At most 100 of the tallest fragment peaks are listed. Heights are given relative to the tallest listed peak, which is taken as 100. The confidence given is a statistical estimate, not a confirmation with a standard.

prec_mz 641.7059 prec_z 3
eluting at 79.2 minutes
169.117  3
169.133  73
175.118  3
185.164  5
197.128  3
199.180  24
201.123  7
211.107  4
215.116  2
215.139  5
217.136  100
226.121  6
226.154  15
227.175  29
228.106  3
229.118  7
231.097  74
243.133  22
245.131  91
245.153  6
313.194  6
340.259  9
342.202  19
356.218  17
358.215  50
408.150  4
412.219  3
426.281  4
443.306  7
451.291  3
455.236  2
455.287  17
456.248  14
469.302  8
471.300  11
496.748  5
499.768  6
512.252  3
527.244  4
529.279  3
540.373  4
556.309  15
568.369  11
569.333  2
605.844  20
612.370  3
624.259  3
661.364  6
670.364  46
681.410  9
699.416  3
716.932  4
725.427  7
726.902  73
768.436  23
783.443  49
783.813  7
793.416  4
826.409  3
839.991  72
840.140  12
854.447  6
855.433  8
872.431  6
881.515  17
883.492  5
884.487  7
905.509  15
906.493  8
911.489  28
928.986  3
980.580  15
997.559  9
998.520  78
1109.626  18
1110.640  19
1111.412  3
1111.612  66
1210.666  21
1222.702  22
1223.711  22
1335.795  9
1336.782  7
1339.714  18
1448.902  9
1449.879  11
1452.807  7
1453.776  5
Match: LMLLLEVISGERLPKPD - secure
Error: +2.5 ppm | Bonds covered: 13 of 16 | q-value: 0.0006 | From protein: Alpha-actinin-2 (Actn2, Q9JI91) | Location: 72-88 | Organism: Mus musculus | Observed mass: 1922.096 Da | Termini: one end was not made by the enzyme | Order not shown by the fragments: G10-E11, P14-K15, P16-D17
Fragment annotation: 217.136 [a2], 245.131 [b2], 998.520 [y9], 231.097 [y2], 726.902 [y13²⁺], 839.991 [y15²⁺], 1111.612 [y10], 358.215 [b3], 783.443 [y14²⁺], 670.364 [y12²⁺], 227.175 [internal LL], 911.489 [y8], 199.180 [internal LL-CO], 243.133 [internal LE], 1210.666 [y11], 605.844 [y11²⁺], 342.202 [internal LEV], 1339.714 [y12], 455.287 [internal LLEV], 356.218 [internal LLE], 556.309 [y10²⁺], 226.154 [internal PK], 905.509 [y16²⁺], 456.248 [y4], 471.300 [b4], 340.259 [internal LLL], 469.302 [internal LLLE], 443.306 [a4], 201.123 [internal IS], 725.427 [y6], 1452.807 [y13], 1336.782 [b12-H2O], 229.118 [internal EV], 661.364 [y12-H2O²⁺], 499.768 [y9²⁺], 215.139 [internal LE-CO], 211.107 [internal EV-H2O], 569.333 [y5]

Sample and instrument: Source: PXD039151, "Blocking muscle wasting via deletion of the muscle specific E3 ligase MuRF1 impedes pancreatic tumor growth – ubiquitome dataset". Biological source: Mus musculus. Experimental condition: material: tibialis anterior muscle (pooled); extract: diGly (K-ε-GG) ubiquitin remnant peptide enrichment. The peptides result from digestion with trypsin. Instrument and fragmentation method: Orbitrap Fusion Lumos, HCD.